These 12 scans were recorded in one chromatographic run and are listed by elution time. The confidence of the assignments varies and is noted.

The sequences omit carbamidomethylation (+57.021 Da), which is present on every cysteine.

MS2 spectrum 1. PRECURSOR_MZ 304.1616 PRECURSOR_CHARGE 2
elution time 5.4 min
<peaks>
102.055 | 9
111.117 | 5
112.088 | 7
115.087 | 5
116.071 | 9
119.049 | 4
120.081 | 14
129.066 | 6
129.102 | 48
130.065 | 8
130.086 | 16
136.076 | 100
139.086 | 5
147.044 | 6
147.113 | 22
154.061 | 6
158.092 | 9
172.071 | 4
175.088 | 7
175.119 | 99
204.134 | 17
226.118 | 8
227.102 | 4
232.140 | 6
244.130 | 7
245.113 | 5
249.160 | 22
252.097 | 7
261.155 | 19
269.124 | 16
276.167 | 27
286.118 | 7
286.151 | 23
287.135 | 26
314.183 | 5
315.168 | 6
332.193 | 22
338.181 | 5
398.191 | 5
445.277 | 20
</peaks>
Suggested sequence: no reliable match
Precursor neutral mass: 606.309 Da

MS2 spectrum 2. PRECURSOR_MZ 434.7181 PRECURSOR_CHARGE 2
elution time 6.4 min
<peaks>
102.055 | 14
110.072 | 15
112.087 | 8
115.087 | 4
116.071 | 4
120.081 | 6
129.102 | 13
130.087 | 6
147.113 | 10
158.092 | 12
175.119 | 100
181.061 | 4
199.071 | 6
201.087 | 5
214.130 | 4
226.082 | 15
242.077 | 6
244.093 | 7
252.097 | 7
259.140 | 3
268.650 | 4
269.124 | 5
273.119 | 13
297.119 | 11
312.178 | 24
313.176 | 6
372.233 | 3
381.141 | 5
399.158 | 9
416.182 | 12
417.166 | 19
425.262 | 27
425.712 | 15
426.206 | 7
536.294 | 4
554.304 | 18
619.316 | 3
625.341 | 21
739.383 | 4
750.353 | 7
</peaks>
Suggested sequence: ENAELHR (85%)
Calculated mass: 867.4199 Da
Intensity explained: 68%
Cleavages seen: 6 of 6
Precursor neutral mass: 867.422 Da
Interpreted peaks: a1 at 102.055; H immonium at 110.072; R-NH3 immonium at 112.087; y1-NH3 at 158.092; y1 at 175.119; int. AE at 201.087; b2-H2O at 226.082; b2 at 244.093; y4-H2O^2 at 268.650; b3-H2O at 297.119; y2 at 312.178; y5^2 at 313.176; y3 at 425.262; parent-H2O^2 at 425.712; parent-NH3^2 at 426.206; y4-H2O at 536.294; y4 at 554.304; y5 at 625.341; y6 at 739.383

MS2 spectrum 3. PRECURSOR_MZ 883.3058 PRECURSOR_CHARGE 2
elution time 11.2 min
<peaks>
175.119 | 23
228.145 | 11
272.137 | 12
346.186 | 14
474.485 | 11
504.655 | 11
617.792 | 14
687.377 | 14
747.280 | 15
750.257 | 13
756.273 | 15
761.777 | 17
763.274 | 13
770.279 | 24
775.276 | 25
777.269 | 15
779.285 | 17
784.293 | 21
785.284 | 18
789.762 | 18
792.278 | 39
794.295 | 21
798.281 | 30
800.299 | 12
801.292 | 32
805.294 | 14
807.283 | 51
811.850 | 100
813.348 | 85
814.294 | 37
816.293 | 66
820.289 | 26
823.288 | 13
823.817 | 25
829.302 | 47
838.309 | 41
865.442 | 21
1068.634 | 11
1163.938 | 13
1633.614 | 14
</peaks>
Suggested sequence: not identified
Precursor neutral mass: 1764.597 Da

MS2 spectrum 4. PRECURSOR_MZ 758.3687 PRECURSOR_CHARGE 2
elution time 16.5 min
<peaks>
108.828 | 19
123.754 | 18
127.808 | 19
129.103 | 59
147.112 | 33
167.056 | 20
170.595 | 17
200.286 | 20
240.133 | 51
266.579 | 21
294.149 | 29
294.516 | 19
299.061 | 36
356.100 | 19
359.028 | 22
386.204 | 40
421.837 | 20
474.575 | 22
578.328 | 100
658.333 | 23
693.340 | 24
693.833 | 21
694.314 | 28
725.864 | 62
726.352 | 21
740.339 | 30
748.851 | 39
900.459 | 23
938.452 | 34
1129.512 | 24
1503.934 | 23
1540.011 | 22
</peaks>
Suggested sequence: not identified
Precursor neutral mass: 1514.723 Da

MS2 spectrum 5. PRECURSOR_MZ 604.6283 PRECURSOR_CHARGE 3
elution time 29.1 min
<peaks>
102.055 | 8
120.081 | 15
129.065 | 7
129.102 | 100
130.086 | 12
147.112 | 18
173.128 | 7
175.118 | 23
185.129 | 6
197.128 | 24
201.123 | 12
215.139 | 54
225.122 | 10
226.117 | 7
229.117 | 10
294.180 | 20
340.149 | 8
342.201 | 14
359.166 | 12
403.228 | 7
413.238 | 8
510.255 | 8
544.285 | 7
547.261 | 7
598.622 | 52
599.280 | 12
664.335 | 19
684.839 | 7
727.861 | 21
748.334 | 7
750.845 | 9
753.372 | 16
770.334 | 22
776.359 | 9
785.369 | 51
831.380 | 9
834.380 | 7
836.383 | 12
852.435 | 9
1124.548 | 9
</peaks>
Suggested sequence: EIDSDKSGQVDKSEFK (99%)
Calculated mass: 1810.8585 Da
Intensity explained: 67%
Cleavages seen: 8 of 15
Precursor neutral mass: 1810.863 Da
Interpreted peaks: a1 at 102.055; F immonium at 120.081; y1-H2O at 129.102; y1-NH3 at 130.086; y1 at 147.112; int. ID-CO at 201.123; a2 at 215.139; b2-H2O at 225.122; int. ID at 229.117; y2 at 294.180; b3-H2O at 340.149; y4 at 510.255; parent-H2O^3 at 598.622; y13^2 at 727.861; b14-H2O^2 at 750.845; y6 at 753.372; y14-H2O^2 at 776.359; y14^2 at 785.369; y7 at 852.435; y10 at 1124.548

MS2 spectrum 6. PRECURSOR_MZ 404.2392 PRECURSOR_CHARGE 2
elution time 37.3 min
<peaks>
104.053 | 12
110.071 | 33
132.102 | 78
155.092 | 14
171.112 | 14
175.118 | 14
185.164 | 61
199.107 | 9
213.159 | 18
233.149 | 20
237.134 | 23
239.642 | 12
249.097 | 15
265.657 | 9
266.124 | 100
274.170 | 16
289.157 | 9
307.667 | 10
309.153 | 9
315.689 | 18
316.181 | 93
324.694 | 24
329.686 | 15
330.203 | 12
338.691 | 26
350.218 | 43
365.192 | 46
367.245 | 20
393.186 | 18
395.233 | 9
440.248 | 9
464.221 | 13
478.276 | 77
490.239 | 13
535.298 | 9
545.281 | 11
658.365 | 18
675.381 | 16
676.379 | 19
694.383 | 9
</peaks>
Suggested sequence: none found
Precursor neutral mass: 806.464 Da

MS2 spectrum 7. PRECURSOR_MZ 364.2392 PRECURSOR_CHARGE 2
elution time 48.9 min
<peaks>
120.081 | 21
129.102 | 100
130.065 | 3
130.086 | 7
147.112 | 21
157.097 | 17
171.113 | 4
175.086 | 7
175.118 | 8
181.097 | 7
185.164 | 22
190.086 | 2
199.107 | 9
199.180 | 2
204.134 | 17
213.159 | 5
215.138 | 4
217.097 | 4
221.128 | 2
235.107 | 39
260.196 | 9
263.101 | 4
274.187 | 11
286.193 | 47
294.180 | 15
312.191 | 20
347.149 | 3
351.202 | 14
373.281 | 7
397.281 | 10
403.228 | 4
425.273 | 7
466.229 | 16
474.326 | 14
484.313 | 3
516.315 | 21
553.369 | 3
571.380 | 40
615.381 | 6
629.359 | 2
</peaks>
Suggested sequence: GVPTLIK (90%)
Calculated mass: 726.4640 Da
Intensity explained: 59%
Cleavages seen: 5 of 6
Precursor neutral mass: 726.464 Da
Interpreted peaks: a2 at 129.102; y1-NH3 at 130.086; y1 at 147.112; b2 at 157.097; int. PT-CO at 171.113; int. PT-H2O at 181.097; int. PT at 199.107; int. TL at 215.138; y2 at 260.196; y5^2 at 286.193; int. PTL-H2O at 294.180; int. PTL at 312.191; y3 at 373.281; int. PTLI at 425.273; y4 at 474.326; y5-H2O at 553.369; y5 at 571.380

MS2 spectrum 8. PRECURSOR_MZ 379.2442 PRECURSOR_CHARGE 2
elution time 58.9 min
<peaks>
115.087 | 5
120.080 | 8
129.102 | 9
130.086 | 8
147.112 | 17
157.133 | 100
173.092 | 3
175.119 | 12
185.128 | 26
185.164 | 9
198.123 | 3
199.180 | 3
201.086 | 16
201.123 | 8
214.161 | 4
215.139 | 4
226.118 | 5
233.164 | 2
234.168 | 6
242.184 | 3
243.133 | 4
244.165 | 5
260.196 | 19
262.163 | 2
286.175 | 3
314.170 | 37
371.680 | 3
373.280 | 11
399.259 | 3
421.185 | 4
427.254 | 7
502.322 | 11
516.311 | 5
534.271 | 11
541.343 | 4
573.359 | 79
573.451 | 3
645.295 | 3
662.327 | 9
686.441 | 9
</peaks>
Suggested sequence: ALAELLK (50%); else AIAEILK (45%)
These differ only by I and L, which have the same mass.
Precursor neutral mass: 756.474 Da
Interpreted peaks (top candidate): y1-H2O at 129.102; y1-NH3 at 130.086; y1 at 147.112; a2 at 157.133; int. AE-CO at 173.092; b2 at 185.128; int. AE at 201.086; int. EL-CO at 215.139; y2-H2O at 242.184; int. EL at 243.133; y2 at 260.196; int. LAE at 314.170; y3 at 373.280; int. LAEL at 427.254; y4 at 502.322; y5 at 573.359; y6 at 686.441

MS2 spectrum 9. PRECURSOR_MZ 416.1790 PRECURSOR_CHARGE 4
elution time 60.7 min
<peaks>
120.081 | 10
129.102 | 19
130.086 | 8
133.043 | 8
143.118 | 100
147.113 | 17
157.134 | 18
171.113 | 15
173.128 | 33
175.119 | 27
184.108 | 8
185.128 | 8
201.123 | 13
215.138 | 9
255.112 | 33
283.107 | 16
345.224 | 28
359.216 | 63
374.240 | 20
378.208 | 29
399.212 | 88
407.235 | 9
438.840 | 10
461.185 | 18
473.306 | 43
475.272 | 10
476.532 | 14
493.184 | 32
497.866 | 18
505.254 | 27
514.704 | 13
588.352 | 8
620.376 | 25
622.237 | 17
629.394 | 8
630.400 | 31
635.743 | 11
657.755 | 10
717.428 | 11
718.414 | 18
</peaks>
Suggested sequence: not identified
Precursor neutral mass: 1660.687 Da

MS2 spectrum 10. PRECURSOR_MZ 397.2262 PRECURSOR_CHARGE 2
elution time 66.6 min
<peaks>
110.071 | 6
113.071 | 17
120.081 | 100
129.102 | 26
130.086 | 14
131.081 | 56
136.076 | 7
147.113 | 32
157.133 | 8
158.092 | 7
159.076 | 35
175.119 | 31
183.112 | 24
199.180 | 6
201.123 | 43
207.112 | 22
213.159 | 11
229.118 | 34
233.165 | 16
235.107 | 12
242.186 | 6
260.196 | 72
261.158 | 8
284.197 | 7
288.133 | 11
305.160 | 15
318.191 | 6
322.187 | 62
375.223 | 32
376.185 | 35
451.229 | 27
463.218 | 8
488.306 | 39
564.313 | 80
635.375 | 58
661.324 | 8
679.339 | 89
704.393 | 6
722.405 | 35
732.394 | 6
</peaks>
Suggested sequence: ASFLDLK (98%)
Calculated mass: 792.4382 Da
Intensity explained: 63%
Cleavages seen: 6 of 6
Precursor neutral mass: 792.438 Da
Interpreted peaks: F immonium at 120.081; y1-H2O at 129.102; y1-NH3 at 130.086; a2 at 131.081; y1 at 147.113; b2 at 159.076; int. LD-CO at 201.123; int. SF-CO at 207.112; int. LD at 229.118; int. FL-CO at 233.165; int. SF at 235.107; y2-H2O at 242.186; y2 at 260.196; int. FL at 261.158; b3-H2O at 288.133; y5^2 at 318.191; y3 at 375.223; int. FLD at 376.185; int. SFLD at 463.218; y4 at 488.306; y5 at 635.375; y6-H2O at 704.393; y6 at 722.405

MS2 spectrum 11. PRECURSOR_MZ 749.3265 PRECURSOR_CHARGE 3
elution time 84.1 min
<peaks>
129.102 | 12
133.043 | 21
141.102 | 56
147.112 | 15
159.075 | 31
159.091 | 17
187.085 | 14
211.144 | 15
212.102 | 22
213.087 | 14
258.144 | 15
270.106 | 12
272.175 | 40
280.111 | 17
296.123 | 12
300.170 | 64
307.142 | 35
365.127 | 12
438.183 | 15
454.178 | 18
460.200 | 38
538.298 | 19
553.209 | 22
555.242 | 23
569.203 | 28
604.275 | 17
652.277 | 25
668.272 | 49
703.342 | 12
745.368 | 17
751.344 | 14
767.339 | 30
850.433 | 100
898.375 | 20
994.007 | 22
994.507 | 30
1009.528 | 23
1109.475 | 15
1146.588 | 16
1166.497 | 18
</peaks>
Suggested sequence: unknown
Precursor neutral mass: 2244.958 Da

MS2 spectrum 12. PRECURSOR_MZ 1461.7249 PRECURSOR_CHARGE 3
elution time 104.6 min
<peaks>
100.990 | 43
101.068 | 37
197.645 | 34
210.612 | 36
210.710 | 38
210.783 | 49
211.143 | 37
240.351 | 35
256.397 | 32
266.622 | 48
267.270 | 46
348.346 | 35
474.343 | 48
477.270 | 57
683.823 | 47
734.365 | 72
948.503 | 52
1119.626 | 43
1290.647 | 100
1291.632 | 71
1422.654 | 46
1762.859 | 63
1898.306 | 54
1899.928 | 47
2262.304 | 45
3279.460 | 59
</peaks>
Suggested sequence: not identified
Precursor neutral mass: 4382.153 Da

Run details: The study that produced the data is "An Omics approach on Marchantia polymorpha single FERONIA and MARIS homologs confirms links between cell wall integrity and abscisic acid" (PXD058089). Biological source: Marchantia polymorpha. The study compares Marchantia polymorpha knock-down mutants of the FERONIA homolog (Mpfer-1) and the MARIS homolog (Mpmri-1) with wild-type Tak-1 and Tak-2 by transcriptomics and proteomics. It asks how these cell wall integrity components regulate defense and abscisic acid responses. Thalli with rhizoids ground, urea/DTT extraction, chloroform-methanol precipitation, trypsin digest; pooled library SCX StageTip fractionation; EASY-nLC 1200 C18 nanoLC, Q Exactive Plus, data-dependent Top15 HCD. The sample: run type: fraction series; material: thallus with rhizoids; pooled conditions: Tak-1, Tak-2, Mpfer-1, Mpmri-1; extract: strong cation exchange fractionation; fraction: SCX fraction 7. Digestion: trypsin. Peptides were fragmented with HCD and the spectra were recorded on Q Exactive Plus.